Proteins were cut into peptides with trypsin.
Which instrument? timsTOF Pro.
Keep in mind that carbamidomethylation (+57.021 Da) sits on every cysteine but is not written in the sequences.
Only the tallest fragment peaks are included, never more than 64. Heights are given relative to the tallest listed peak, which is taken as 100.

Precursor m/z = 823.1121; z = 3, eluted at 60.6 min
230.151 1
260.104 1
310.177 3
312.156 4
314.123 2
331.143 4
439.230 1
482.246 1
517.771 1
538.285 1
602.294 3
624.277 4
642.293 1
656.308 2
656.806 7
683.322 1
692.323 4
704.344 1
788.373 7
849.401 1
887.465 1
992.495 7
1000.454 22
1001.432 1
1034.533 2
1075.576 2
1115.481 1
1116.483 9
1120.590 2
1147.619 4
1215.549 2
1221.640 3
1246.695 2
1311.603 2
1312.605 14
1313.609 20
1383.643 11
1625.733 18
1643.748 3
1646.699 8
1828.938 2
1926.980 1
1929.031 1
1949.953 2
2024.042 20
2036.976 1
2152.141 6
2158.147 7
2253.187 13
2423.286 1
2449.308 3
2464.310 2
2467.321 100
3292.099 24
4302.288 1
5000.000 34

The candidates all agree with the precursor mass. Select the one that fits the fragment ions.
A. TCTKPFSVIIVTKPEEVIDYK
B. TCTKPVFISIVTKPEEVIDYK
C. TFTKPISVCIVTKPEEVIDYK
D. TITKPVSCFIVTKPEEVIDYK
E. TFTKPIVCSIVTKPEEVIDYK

D. Matched ions (b and y): 10 for A, 10 for B, 10 for C, 15 for D and 10 for E.

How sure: 0.99
Peak identities:
310.177	y2
517.771	b9++
538.285	y4
887.465	b8
992.495	y8
1034.533	b9
1120.590	y9
1147.619	b10
1221.640	y10
1246.695	b11
1926.980	y16
2024.042	y17
2152.141	y18
2158.147	b19
2253.187	y19
2467.321	parent